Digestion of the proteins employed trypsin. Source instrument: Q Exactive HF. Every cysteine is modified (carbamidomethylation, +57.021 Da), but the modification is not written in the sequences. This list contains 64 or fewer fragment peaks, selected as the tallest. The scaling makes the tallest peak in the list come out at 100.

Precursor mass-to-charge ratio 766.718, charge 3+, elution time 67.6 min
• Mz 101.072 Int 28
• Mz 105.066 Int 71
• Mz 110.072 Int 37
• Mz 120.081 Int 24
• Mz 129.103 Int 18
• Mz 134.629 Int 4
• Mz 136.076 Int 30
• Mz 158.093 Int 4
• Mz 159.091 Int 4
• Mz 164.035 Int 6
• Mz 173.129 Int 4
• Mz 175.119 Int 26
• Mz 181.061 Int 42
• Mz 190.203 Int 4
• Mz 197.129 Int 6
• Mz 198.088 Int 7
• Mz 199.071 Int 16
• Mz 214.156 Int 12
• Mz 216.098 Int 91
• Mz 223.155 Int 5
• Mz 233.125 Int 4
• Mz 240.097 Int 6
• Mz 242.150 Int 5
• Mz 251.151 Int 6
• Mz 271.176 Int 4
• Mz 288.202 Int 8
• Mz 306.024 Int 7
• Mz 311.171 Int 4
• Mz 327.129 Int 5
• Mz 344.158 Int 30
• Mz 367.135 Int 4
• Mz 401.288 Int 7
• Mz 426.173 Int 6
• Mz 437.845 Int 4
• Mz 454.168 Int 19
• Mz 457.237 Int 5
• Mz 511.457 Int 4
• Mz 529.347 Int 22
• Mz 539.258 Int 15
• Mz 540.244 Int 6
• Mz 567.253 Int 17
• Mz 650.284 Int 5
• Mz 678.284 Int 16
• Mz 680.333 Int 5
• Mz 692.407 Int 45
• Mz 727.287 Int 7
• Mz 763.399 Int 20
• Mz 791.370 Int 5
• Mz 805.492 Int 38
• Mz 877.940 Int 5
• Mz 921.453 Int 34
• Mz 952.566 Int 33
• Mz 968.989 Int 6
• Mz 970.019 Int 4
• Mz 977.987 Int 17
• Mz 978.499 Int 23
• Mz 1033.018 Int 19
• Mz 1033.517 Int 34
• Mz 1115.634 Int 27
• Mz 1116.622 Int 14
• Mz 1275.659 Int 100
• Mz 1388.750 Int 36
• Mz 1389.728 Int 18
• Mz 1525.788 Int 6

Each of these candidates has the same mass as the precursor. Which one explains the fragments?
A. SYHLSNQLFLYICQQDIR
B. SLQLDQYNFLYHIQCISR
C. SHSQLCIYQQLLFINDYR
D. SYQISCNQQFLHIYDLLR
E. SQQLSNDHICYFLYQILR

E: SQQLSNDHICYFLYQILR.

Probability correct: 99%
Fragment matches: 101.072 -> Imm-Q, 110.072 -> Imm-H, 120.081 -> Imm-F, 136.076 -> Imm-Y, 158.093 -> y1-NH3, 175.119 -> y1, 198.088 -> b2-H2O, 199.071 -> b2-NH3, 214.156 -> internal-QL-CO, 216.098 -> b2, 223.155 -> internal-HI-CO, 242.150 -> internal-QL, 251.151 -> internal-HI, 271.176 -> y2-NH3, 288.202 -> y2, 327.129 -> b3-NH3, 344.158 -> b3, 367.135 -> internal-NDH, 401.288 -> y3, 454.168 -> internal-SNDH, 457.237 -> b4, 529.347 -> y4, 692.407 -> y5, 763.399 -> y11²⁺, 805.492 -> y6, 877.940 -> y13²⁺, 921.453 -> y14²⁺, 952.566 -> y7, 968.989 -> y15-H2O²⁺, 977.987 -> y15²⁺, 1033.018 -> y16-H2O²⁺, 1033.517 -> y16-NH3²⁺, 1115.634 -> y8, 1275.659 -> y9, 1388.750 -> y10, 1525.788 -> y11